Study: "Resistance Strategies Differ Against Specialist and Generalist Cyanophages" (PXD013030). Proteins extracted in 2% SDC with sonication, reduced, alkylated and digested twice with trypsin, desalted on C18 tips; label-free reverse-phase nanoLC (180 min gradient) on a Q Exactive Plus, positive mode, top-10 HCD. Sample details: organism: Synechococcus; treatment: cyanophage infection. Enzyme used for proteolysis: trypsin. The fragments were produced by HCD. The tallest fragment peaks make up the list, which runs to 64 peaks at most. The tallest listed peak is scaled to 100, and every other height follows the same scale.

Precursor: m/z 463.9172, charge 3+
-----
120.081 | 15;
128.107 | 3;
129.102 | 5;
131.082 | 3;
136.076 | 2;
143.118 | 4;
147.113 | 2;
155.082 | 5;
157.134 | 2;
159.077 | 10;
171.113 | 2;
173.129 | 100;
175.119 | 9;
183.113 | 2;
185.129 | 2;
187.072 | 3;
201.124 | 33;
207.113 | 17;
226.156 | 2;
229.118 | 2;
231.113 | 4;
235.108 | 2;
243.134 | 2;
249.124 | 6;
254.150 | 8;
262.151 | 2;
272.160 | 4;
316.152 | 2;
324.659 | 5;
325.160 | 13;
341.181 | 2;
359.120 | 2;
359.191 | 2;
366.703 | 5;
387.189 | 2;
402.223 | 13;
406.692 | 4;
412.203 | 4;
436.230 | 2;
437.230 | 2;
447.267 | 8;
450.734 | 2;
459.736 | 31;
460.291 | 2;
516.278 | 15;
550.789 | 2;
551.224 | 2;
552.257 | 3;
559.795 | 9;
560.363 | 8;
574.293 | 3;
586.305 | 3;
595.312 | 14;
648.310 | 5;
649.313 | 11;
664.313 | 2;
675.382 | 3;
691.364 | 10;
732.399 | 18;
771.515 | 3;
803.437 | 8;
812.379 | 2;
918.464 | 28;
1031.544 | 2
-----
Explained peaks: 175.119 [y1 +R], 447.267 [y4 +SGK], 675.382 [y6 +DL], 732.399 [y7 +G], 366.703 [y7++], 803.437 [y8 +A], 402.223 [y8++], 918.464 [y9 +N(+0.98)], 459.736 [y9++], 1031.544 [y10 +L], 516.278 [y10++], 559.795 [y11++ +S], 595.312 [y12++ +A], 201.124 [b2 +SL], 272.160 [b3 +A], 359.191 [b4 +S], 450.734 [y9-H2O++], 550.789 [y11-H2O++], 586.305 [y12-H2O++], 183.113 [b2-H2O], 254.150 [b3-H2O], 341.181 [b4-H2O], 812.379 [b9-H2O], 173.129 [a2], 131.082 [internal AS-CO], 157.134 [internal LA-CO], 159.077 [internal AS], 185.129 [internal LA], 187.072 [internal N(+0.98)A], 229.118 [internal LN(+0.98)], 316.152 [internal SLN(+0.98)], 359.120 [internal N(+0.98)AGD], 387.189 [internal ASLN(+0.98)]
Ranked matches:
1. SLASLN(+0.98)AGDLSGKR (99%)
Formula: C57H100N18O22 | Share of listed intensity explained: 70% | Bonds covered: 9 of 13 | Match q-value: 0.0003